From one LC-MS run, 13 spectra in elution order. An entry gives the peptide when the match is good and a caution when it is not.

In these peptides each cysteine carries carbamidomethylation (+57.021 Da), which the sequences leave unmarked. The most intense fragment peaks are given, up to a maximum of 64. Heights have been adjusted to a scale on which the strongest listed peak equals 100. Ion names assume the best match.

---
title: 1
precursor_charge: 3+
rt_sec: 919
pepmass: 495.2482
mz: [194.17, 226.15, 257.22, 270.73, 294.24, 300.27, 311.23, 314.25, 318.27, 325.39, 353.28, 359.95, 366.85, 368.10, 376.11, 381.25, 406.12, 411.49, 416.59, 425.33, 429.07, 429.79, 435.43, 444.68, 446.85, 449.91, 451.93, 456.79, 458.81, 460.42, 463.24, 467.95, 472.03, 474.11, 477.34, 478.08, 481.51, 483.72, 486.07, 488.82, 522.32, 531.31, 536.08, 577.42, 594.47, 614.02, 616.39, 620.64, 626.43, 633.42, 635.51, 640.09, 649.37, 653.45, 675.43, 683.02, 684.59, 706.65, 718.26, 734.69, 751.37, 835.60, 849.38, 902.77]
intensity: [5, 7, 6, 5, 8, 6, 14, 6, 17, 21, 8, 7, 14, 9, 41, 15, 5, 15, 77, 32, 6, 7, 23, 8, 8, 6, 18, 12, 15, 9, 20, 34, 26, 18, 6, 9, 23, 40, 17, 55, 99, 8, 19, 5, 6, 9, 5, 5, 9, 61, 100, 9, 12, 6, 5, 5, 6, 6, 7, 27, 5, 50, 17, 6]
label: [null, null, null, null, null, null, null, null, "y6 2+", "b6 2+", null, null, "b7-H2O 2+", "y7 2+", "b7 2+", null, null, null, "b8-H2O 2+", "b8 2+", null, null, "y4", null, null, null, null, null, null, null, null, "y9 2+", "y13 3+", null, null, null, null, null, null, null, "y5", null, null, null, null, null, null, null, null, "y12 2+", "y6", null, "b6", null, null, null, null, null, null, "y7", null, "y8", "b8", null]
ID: AM[Oxidation]GHHVTVISSSNK
Match probability: 99%
Alternative assignments: none close
Calculated mass: 1482.7249 Da
Cleavages seen: 8 of 13
Order not shown by the fragments: G3-H5, S11-K14

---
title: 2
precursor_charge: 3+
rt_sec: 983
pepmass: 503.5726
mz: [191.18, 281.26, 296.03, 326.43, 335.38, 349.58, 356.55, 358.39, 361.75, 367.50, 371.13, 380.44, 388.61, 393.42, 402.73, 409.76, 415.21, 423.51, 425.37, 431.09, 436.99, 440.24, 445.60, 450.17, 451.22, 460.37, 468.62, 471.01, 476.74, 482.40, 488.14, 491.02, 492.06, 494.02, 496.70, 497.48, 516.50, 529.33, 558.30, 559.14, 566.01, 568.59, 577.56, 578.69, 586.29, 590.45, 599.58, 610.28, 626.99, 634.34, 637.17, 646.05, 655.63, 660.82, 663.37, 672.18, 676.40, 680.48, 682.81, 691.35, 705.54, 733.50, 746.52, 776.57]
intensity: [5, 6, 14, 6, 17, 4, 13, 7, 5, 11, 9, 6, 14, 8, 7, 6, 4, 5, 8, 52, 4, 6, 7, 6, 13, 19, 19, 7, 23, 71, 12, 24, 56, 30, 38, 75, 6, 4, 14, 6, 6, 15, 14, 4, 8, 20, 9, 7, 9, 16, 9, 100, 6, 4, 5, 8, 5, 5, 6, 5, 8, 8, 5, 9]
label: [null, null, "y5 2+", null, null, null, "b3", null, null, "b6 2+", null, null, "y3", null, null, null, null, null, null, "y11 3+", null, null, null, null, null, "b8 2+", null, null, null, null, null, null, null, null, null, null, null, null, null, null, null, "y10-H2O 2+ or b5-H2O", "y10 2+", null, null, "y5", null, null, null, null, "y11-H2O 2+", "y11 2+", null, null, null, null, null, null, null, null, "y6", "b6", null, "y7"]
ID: AFHETM[Oxidation]ADSDLKK
Match probability: 99%
Alternative assignments: none close
Calculated mass: 1507.6977 Da
Cleavages seen: 6 of 12
Order not shown by the fragments: A1-F2, E4-M6, S9-D10, L11-K13

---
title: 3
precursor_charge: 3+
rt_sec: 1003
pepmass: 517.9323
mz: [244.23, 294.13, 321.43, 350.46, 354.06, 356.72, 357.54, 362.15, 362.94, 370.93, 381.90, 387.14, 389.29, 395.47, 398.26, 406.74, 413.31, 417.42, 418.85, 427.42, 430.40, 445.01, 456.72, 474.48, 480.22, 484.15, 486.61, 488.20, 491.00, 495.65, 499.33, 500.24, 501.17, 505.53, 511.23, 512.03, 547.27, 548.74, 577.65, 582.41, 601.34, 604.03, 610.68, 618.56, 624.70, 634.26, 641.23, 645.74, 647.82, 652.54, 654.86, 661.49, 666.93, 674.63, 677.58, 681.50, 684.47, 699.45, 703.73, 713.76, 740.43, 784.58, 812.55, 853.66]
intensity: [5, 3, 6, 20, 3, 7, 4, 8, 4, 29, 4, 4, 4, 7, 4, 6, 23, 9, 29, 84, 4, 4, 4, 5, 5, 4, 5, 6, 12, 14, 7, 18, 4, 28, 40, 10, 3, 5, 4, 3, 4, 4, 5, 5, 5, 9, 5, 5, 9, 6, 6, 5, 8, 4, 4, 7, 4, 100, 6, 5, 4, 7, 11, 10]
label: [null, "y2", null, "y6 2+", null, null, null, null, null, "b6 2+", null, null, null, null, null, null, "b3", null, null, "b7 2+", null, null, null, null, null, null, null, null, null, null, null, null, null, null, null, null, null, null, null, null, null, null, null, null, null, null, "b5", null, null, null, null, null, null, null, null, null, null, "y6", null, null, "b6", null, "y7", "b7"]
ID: M[Oxidation]KHNNVIPNGHFK
Match probability: 95%
Alternative assignments: none close
Calculated mass: 1550.7776 Da
Cleavages seen: 5 of 12
Order not shown by the fragments: M1-H3, P8-H11, F12-K13

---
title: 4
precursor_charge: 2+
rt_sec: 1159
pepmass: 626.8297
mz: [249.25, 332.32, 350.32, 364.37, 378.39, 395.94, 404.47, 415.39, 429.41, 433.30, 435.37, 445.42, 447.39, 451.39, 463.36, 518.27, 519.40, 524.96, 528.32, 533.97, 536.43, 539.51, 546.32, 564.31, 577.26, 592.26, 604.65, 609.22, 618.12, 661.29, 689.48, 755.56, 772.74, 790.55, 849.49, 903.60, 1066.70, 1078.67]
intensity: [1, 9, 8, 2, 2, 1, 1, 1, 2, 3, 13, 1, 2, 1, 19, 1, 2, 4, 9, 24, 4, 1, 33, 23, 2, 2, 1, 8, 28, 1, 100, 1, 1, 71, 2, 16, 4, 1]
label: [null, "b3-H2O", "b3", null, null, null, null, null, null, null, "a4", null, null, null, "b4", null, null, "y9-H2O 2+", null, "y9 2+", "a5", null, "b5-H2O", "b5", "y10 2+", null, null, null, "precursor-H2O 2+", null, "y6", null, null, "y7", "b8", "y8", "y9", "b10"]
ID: VSYITPSTTQR
Match probability: 99%
Alternative assignments: none close
Calculated mass: 1251.6459 Da
Cleavages seen: 7 of 10
Order not shown by the fragments: P6-T8, T9-Q10

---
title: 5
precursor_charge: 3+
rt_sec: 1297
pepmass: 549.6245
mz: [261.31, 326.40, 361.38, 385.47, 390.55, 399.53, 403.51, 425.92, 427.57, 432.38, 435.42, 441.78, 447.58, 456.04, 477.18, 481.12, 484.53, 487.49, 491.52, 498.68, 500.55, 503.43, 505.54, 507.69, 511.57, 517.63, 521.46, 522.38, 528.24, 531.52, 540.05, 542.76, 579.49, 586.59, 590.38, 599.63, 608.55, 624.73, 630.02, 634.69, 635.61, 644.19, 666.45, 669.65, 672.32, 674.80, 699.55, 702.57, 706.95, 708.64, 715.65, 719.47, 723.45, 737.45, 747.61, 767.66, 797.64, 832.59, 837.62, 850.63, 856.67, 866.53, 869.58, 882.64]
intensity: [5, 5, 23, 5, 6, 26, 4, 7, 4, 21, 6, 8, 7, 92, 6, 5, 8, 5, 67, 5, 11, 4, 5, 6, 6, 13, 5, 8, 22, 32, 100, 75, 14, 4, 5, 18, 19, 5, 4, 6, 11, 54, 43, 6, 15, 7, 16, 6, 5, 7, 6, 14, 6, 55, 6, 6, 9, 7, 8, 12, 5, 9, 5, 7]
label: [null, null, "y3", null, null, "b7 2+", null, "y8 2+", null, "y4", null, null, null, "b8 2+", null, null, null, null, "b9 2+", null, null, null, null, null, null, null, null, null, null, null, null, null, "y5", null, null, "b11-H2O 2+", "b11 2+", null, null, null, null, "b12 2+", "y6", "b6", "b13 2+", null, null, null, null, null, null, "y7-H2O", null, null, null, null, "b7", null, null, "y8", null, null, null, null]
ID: TRPVSQQLASFAGER
Match probability: 99%
Alternative assignments: none close
Calculated mass: 1645.8536 Da
Cleavages seen: 8 of 14
Order not shown by the fragments: T1-Q6, E14-R15

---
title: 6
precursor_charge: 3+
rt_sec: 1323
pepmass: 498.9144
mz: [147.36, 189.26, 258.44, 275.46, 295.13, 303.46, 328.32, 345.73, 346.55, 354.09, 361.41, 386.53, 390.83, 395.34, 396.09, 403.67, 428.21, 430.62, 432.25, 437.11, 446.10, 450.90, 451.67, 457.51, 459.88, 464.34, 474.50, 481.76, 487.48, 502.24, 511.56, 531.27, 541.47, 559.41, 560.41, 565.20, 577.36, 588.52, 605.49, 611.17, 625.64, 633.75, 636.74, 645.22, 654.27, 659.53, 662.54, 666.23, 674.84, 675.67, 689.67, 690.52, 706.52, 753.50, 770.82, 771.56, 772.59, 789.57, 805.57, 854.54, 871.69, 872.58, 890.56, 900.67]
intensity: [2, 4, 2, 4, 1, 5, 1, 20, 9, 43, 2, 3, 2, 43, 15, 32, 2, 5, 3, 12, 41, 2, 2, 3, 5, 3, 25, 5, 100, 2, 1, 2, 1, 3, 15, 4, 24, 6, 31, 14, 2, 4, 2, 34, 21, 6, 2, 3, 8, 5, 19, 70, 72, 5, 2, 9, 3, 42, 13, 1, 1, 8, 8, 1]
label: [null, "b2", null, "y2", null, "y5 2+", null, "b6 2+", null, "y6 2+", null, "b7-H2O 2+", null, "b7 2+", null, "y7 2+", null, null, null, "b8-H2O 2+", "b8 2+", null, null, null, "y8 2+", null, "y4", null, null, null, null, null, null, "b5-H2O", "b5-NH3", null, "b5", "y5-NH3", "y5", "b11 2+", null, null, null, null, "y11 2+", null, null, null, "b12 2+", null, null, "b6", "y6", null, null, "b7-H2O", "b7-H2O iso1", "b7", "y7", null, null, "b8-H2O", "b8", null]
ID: STCEVLVTMQAQK
Match probability: 99%
Alternative assignments: none close
Calculated mass: 1493.7218 Da
Cleavages seen: 8 of 12
Order not shown by the fragments: S1-T2, C3-V5, Q10-A11

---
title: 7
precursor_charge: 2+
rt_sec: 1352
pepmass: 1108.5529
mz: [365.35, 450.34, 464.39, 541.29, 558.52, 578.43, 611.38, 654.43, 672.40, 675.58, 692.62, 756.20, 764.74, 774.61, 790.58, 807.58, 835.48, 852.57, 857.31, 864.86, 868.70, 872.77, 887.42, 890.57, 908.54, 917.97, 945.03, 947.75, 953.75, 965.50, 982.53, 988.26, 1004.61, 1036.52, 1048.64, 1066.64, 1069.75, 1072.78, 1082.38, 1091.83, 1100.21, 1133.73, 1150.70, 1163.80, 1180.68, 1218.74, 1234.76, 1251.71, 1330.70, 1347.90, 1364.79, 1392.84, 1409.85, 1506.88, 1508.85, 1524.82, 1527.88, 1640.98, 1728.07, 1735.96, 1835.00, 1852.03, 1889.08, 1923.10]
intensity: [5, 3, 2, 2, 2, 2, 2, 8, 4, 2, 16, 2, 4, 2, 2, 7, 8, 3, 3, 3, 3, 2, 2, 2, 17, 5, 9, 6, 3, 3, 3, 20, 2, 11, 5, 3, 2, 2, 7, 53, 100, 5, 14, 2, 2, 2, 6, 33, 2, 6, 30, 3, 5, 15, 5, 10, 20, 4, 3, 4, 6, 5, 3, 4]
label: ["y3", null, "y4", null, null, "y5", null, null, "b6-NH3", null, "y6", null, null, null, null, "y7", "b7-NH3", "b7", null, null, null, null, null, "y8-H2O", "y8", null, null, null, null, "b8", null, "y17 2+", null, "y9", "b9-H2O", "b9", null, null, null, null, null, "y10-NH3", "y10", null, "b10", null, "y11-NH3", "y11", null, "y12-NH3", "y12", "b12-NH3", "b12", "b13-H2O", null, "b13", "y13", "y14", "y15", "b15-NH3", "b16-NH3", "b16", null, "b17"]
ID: QISCSLYLTNKTDNNVAFK
Match probability: 99%
Alternative assignments: none close
Calculated mass: 2215.0943 Da
Cleavages seen: 15 of 18
Order not shown by the fragments: Q1-I2, S3-C4, F18-K19

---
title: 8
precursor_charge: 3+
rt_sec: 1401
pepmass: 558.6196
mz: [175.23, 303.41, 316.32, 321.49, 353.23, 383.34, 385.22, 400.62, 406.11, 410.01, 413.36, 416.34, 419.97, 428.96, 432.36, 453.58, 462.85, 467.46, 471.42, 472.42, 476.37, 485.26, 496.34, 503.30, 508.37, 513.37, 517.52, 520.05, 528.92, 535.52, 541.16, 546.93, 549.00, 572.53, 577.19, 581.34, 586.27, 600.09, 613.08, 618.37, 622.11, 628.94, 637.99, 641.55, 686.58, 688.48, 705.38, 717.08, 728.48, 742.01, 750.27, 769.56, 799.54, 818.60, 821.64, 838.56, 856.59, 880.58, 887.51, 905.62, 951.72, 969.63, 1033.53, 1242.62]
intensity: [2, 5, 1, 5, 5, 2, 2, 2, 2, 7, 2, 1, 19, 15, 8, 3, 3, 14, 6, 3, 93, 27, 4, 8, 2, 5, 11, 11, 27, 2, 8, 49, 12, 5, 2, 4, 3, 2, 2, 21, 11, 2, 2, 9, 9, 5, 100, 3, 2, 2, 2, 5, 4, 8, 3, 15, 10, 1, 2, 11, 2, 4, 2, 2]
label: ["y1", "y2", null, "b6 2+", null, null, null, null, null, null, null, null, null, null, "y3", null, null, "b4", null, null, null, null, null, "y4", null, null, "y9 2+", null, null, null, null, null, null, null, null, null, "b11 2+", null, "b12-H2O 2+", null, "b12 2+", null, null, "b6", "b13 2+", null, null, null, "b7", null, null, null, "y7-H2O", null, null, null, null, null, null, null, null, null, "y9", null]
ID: KKPLSSSEQGEAEQR
Match probability: 99%
Alternative assignments: none close
Calculated mass: 1672.8380 Da
Cleavages seen: 7 of 14
Order not shown by the fragments: K1-L4, E8-E11

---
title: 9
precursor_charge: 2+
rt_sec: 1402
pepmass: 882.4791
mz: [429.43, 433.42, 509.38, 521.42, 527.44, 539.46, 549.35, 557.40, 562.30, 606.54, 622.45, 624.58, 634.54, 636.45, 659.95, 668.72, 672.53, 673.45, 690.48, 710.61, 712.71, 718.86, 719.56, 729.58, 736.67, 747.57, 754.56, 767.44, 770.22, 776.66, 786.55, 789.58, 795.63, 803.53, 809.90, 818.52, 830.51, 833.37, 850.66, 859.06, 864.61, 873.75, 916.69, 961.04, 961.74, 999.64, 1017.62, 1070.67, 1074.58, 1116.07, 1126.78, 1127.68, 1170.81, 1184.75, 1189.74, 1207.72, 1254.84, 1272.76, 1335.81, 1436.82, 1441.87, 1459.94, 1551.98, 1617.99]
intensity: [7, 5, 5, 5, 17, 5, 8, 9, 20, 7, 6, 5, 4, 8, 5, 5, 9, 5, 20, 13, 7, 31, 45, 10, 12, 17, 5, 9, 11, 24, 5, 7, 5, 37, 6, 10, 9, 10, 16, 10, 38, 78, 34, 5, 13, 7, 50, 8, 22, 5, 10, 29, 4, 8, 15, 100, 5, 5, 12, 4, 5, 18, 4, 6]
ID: no confident match

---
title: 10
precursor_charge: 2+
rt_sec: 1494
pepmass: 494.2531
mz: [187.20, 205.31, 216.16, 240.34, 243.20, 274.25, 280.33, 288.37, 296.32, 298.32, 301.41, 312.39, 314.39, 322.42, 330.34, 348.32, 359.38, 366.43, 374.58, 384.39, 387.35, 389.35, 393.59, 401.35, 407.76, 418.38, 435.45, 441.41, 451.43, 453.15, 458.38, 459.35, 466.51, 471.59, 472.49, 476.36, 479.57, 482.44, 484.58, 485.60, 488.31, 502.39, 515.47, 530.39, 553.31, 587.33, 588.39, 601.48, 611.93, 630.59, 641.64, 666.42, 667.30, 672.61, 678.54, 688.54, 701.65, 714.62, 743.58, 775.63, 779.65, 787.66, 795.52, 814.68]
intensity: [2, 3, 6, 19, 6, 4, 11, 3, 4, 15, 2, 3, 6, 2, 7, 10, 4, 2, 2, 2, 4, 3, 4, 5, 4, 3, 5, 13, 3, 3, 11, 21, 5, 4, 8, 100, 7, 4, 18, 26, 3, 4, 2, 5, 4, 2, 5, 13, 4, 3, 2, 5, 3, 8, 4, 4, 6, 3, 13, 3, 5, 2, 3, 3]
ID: unknown

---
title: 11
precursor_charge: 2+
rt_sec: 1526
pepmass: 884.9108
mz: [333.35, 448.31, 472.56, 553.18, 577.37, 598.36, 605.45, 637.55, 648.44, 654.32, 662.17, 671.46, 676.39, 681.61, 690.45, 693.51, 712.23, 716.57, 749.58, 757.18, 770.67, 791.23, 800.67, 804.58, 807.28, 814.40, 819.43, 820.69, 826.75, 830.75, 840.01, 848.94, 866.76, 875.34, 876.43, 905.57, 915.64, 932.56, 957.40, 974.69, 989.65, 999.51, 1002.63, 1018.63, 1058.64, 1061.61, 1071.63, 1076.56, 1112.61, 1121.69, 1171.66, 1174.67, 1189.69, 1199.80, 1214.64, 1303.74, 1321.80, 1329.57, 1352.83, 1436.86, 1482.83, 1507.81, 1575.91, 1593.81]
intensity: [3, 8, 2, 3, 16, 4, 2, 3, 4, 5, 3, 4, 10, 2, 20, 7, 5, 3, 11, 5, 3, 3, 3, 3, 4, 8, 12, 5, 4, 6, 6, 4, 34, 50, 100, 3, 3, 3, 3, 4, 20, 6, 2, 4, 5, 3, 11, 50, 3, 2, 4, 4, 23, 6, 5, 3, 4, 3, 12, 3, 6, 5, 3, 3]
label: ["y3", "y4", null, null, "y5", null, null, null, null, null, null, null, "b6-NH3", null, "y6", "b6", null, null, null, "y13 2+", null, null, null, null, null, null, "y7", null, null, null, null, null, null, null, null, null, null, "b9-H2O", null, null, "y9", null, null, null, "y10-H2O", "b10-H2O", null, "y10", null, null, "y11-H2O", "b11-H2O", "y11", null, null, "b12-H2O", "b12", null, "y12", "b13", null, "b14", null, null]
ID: AANCYLSLGEIEDASR
Match probability: 99%
Alternative assignments: none close
Calculated mass: 1767.8098 Da
Cleavages seen: 11 of 15
Order not shown by the fragments: A1-N3, L8-G9, S15-R16

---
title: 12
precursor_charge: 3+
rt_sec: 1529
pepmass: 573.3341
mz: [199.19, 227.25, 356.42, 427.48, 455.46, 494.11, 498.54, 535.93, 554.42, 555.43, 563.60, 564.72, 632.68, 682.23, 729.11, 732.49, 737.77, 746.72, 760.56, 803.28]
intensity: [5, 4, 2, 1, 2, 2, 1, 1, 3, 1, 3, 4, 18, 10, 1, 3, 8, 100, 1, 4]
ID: no peptide assigned

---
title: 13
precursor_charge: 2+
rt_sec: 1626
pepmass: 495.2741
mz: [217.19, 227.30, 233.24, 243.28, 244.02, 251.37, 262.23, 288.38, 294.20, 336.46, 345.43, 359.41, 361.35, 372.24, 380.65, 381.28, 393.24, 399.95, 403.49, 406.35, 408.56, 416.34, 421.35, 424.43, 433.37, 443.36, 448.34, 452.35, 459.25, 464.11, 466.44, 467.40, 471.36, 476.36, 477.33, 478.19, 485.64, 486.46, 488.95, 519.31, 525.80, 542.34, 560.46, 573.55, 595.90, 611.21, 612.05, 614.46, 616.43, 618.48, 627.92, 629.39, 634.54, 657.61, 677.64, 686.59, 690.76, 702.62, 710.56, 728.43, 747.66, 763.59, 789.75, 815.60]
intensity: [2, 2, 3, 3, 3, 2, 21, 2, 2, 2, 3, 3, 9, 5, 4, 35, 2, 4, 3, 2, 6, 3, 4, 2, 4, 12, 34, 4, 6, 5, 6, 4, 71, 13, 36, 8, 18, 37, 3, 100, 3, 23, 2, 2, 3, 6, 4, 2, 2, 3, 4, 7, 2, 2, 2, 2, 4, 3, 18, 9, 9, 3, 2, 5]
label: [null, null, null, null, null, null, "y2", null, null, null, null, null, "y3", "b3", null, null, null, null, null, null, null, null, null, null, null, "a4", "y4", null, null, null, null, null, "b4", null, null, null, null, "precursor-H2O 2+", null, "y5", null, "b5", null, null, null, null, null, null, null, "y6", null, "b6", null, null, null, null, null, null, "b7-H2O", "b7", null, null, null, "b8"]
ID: [Gln->pyro-Glu]-QFLVASVSR
Match probability: 99%
Alternative assignments: none close
Calculated mass: 988.5342 Da
Cleavages seen: 6 of 8
Order not shown by the fragments: Q1-L3

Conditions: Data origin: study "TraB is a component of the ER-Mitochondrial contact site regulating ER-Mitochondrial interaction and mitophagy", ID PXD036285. Taxonomy: Arabidopsis thaliana. Tandem affinity purification of a tagged ER protein (VAP27-1) from Arabidopsis cell suspension cultures to find interacting proteins, including the mitochondrial TraB family protein. Conditions of this sample: material: cell suspension culture; strain: PSB-D. Proteins were digested with trypsin. MS/MS acquired on LTQ Orbitrap Velos. The fragment scans are low resolution (about ±0.5 m/z).